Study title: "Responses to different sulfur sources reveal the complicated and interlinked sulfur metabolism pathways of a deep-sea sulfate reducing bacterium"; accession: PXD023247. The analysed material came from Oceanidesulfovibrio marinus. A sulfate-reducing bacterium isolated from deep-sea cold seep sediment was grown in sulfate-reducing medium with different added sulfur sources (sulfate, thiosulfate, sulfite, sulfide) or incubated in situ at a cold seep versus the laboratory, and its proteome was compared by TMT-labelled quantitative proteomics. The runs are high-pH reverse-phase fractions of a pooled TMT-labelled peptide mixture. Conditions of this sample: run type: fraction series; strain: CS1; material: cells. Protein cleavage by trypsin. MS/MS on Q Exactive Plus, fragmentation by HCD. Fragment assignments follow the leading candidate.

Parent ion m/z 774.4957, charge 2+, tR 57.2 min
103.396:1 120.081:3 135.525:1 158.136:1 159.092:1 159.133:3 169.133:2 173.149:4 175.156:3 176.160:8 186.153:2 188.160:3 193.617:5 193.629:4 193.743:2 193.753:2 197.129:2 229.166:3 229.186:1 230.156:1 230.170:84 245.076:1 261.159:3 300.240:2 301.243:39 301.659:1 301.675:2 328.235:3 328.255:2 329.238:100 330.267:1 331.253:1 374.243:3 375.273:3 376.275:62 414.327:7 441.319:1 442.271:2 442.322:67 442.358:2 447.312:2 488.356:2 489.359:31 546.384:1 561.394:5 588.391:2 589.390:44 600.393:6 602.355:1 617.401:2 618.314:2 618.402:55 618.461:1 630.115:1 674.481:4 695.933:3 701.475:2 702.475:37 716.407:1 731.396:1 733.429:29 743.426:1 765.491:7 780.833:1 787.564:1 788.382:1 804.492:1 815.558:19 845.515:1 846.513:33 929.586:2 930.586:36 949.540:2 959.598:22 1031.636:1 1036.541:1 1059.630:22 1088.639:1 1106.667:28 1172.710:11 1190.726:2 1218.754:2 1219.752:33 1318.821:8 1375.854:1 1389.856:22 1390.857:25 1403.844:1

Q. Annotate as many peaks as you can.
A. y1 +K(tmt) at 376.275; y2 +I at 489.359; y3 +E at 618.402; y4 +D at 733.429; y5 +L at 846.513; y6 +L at 959.598; y7 +F at 1106.667; y8 +I at 1219.752; b1 +(tmt)-V at 329.238; b2 +I at 442.322; b3 +F at 589.390; b4 +L at 702.475; b5 +L at 815.558; b6 +D at 930.586; b7 +E at 1059.630; b8 +I at 1172.710; y3-18 at 600.393; y4-17 at 716.407; a1 at 301.243; a2 at 414.327; a3 at 561.394; a4 at 674.481; a5 at 787.564; a7 at 1031.636; precursor-18^2 at 765.491; internal DE at 245.076; internal IF at 261.159; internal IFL at 374.243; immonium F at 120.081; cleaved tag at 230.170

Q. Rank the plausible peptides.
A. (tmt)-VIFLLDEIK(tmt) [very high]